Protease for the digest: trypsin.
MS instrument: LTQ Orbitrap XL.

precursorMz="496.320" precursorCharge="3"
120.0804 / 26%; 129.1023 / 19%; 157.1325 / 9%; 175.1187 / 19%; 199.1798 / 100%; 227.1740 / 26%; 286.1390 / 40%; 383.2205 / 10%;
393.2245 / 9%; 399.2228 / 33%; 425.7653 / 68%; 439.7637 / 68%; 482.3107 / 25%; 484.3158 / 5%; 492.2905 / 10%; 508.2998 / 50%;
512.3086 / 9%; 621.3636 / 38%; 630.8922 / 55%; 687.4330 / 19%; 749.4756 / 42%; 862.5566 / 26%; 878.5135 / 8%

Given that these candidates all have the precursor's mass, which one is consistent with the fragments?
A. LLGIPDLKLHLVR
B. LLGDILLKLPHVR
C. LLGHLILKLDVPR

B, i.e. LLGDILLKLPHVR.

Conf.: confident
Annotated peaks: 175.1187: y1 | 508.2998: y4 | 749.4756: y6 | 862.5566: y7 | 630.8922: y11(2+) | 687.4330: y12(2+) | 227.1740: b2 | 399.2228: b4 | 512.3086: b5 | 199.1798: a2 | 286.1390: int LGD